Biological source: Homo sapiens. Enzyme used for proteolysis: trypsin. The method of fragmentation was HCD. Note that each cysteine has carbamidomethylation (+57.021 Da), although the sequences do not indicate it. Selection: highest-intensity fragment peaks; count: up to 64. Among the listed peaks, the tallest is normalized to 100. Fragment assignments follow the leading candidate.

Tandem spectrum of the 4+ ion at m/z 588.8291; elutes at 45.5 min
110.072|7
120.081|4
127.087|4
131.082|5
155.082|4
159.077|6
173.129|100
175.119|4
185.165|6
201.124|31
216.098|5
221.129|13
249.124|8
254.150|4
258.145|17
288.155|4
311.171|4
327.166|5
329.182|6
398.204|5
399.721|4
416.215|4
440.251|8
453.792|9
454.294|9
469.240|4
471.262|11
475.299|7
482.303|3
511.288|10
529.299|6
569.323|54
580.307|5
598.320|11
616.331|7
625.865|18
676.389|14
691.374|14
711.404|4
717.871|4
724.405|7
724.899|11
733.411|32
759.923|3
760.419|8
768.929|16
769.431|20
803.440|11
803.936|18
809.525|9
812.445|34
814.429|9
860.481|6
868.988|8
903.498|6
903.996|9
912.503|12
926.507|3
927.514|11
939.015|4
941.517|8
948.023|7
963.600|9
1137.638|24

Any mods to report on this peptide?
No, there is none to report.

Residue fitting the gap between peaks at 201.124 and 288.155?
Measured gap 87.031 versus residue mass 87.032: a match to serine (S).

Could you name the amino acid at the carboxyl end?
Lysine [K].

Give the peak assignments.
475.30 y4, 691.37 y6, 941.52 y8, 471.26 y8++, 1137.64 y10, 569.32 y10++, 625.87 y11++, 676.39 y12++, 733.41 y13++, 768.93 y14++, 812.45 y15++, 868.99 y16++, 912.50 y17++, 948.02 y18++, 201.12 b2, 288.16 b3, 529.30 b6, 616.33 b7, 724.41 y13-H2O++, 724.90 y13-NH3++, 759.92 y14-H2O++, 760.42 y14-NH3++, 803.44 y15-H2O++, 803.94 y15-NH3++, 860.48 y16-NH3++, 903.50 y17-H2O++, 904.00 y17-NH3++, 939.02 y18-H2O++, 327.17 b4-H2O, 440.25 b5-H2O, 511.29 b6-H2O, 598.32 b7-H2O, 711.40 b8-H2O, 173.13 a2, 131.08 internal-AS-CO, 159.08 internal-AS, 216.10 internal-NT, 258.15 internal-LSG, 311.17 internal-NTL-H2O, 329.18 internal-NTL, 110.07 immonium H, 769.43 y14++ isotope

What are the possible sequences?
1. SLSGLASLSANTLPVHITDATRK 0.99

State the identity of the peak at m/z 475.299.
The ion observed at m/z 475.299 is y4. It represents the last 4 residues (ATRK), charge 1+.

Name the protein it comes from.
Protein FAM161B (FAM161B, Q96MY7), residues 439 to 461.

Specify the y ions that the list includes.
y4, y6, y8, y10, y11, y12, y13, y14, y15, y16, y17 and y18.

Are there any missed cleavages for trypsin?
Yes: after R22 (1 in all).